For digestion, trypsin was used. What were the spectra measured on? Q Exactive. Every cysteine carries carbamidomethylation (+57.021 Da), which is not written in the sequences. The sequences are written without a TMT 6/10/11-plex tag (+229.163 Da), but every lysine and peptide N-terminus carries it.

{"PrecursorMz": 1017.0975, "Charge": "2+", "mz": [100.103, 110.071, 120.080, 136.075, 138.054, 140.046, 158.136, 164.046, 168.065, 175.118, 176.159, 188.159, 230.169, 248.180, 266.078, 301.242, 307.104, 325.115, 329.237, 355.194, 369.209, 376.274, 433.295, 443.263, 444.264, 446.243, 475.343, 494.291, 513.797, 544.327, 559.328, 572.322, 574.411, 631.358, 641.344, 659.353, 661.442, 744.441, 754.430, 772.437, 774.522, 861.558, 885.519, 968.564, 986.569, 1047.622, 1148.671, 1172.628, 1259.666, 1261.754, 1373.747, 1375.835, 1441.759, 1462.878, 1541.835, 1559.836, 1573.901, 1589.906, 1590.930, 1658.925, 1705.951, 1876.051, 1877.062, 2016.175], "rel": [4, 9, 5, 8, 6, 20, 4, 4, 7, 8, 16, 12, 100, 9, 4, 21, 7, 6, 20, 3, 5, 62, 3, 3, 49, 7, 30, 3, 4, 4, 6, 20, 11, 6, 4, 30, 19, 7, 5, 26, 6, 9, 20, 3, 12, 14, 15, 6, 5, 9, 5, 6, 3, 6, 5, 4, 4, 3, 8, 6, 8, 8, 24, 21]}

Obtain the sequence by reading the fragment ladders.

Precursor neutral mass is 2032.180 Da (m/z 1017.0975, charge state 2+).

From the C-terminus, the y series, with water plus one proton (19.018) as its origin:
y1 376.274: +357.256 = K(+229.16)
y2 475.343: +99.069 = V
y3 574.411: +99.068 = V
y4 661.442: +87.031 = S
y5 774.522: +113.080 = L/I
y6 861.558: +87.036 = S
y ion 1047.622: +186.064 = tentatively W, or A + D, or E + G, order unknown
y ion 1148.671: +101.049 = T
y ion 1261.754: +113.083 = L/I
Subtract the last y ion from the whole peptide (MH+): 771.43 = a gap that this step does not resolve

Take a proton (1.007) as the start and read the b series from the N-terminus:
b1 329.237: +328.230 = V with the terminal +229.16
b2 444.264: +115.027 = D
b3 572.322: +128.058 = Q
b4 659.353: +87.031 = S
b5 772.437: +113.084 = L/I
b6 885.519: +113.082 = L/I
b7 986.569: +101.050 = T
b9 1172.628: +186.059 = tentatively A + D, or E + G, order unknown
b10 1259.666: +87.038 = S

The steps fix VDQSLLT[186.059 Da]SLSVVK, where a mass stands for residues that they leave open. L = Leu or Ile.

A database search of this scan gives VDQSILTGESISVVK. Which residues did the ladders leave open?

The gap of 186.059 is GE, calculated 186.064.
The peptide's calculated mass is 2032.182 Da.

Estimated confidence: 0.99
Assigned peaks:
230.169: whole tag
301.242: a1
329.237: b1
376.274: y1
444.264: b2
475.343: y2
544.327: a3
572.322: b3
574.411: y3
631.358: a4
641.344: b4-H2O
659.353: b4
661.442: y4
744.441: a5
754.430: b5-H2O
772.437: b5
774.522: y5
861.558: y6
885.519: b6
968.564: b7-H2O
986.569: b7
1047.622: y8
1148.671: y9
1172.628: b9
1259.666: b10
1261.754: y10
1441.759: b12-H2O